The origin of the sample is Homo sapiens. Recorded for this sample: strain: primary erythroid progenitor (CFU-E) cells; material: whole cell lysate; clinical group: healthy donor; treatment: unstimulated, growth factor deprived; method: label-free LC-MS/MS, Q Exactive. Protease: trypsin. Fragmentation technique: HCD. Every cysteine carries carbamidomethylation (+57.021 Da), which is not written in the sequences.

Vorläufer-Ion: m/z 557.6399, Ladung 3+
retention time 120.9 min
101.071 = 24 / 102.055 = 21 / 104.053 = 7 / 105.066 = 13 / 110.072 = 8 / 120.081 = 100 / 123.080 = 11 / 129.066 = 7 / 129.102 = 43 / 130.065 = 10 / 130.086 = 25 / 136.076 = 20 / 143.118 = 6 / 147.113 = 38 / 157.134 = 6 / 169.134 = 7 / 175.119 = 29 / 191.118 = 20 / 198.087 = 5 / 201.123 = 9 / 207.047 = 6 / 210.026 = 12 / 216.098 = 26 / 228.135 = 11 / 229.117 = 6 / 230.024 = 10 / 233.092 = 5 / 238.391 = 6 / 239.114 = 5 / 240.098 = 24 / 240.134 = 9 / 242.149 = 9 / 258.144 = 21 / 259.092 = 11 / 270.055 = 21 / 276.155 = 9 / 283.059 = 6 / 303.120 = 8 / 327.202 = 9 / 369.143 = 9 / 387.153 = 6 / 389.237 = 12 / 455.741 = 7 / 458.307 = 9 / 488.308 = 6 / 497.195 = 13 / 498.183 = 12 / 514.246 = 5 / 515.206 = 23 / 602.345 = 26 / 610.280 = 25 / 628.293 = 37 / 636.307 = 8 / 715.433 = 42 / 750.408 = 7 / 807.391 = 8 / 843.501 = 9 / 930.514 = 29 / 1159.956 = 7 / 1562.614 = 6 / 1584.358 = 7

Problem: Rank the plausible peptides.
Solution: QQEELLSQLNVLEK (99%)

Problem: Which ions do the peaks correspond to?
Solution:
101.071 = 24 a1 / 102.055 = 21 imm. E / 104.053 = 7 unassigned / 105.066 = 13 unassigned / 110.072 = 8 unassigned / 120.081 = 100 unassigned / 123.080 = 11 unassigned / 129.066 = 7 unassigned / 129.102 = 43 y1-18 / 130.065 = 10 unassigned / 130.086 = 25 y1-17 / 136.076 = 20 unassigned / 143.118 = 6 unassigned / 147.113 = 38 y1 / 157.134 = 6 unassigned / 169.134 = 7 unassigned / 175.119 = 29 unassigned / 191.118 = 20 unassigned / 198.087 = 5 internal SQ-18 / 201.123 = 9 internal LS / 207.047 = 6 unassigned / 210.026 = 12 unassigned / 216.098 = 26 internal SQ / 228.135 = 11 internal LN / 229.117 = 6 unassigned / 230.024 = 10 unassigned / 233.092 = 5 unassigned / 238.391 = 6 unassigned / 239.114 = 5 b2-18 / 240.098 = 24 b2-17 / 240.134 = 9 unassigned / 242.149 = 9 internal QL / 258.144 = 21 y2-18 / 259.092 = 11 internal EE / 270.055 = 21 unassigned / 276.155 = 9 y2 / 283.059 = 6 unassigned / 303.120 = 8 unassigned / 327.202 = 9 internal LNV / 369.143 = 9 b3-17 / 387.153 = 6 internal QEE / 389.237 = 12 y3 / 455.741 = 7 unassigned / 458.307 = 9 unassigned / 488.308 = 6 y4 / 497.195 = 13 b4-18 / 498.183 = 12 b4-17 / 514.246 = 5 unassigned / 515.206 = 23 b4 / 602.345 = 26 y5 / 610.280 = 25 b5-18 / 628.293 = 37 b5 / 636.307 = 8 unassigned / 715.433 = 42 y6 / 750.408 = 7 unassigned / 807.391 = 8 unassigned / 843.501 = 9 y7 / 930.514 = 29 y8 / 1159.956 = 7 unassigned / 1562.614 = 6 unassigned / 1584.358 = 7 unassigned

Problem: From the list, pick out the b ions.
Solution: b4 and b5.

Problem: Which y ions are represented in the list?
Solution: y1, y2, y3, y4, y5, y6, y7 and y8.

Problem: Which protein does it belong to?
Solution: Kinesin-like protein KIF15 (KIF15, Q9NS87), residues 771 to 784.